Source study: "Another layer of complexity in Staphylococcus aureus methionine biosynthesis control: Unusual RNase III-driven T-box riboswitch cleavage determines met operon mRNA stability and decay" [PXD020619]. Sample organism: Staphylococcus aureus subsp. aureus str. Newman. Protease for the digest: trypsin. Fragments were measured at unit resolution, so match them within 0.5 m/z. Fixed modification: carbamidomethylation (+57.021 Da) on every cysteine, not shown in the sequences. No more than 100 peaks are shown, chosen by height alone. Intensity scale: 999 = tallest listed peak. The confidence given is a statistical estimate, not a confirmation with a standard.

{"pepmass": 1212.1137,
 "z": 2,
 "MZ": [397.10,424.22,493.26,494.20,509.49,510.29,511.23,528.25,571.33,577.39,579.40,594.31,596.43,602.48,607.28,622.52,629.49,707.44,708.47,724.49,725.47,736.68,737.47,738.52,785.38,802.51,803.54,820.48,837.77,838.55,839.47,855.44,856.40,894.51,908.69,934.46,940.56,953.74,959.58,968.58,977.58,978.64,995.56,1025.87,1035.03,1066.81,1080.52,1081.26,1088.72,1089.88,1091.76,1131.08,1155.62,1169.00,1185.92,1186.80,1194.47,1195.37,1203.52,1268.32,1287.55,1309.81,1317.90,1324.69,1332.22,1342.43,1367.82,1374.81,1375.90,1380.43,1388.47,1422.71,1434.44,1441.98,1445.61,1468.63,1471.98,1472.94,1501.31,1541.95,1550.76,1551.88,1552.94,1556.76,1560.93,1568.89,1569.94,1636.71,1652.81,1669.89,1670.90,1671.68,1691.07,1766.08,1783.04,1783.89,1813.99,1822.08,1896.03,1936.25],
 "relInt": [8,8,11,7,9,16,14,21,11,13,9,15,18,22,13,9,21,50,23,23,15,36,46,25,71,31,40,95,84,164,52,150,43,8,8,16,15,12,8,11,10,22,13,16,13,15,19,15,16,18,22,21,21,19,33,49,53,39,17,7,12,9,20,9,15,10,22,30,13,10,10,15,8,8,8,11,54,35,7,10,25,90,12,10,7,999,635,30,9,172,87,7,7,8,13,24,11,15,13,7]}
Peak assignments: b5 528.25, y5 602.48, b7-NH3 737.47, b7-NH3 isotope 738.52, b8-NH3 838.55, b8-NH3 isotope 839.47, b8 855.44, b8 isotope 856.40, y8 978.64, y10-NH3 1186.80, y12 1374.81, y12 isotope 1375.90, y14-H2O 1550.76, y14-NH3 1551.88, y14-NH3 isotope 1552.94, y14 1568.89, y14 isotope 1569.94, y15 1669.89, y15 isotope 1670.90
Proposed peptide: NQLGDLLTPPGNPQNFDLNEVK [90%]
Chemical formula: C106H167N29O36
Explained intensity: 63%
Bonds covered: 6 of 21
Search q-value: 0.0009
Protein match: Uncharacterized protein (NWMN_1499, A0A0H3K8U2)
Protein positions: 299-320
Species: Staphylococcus aureus
Observed mass: 2422.213 Da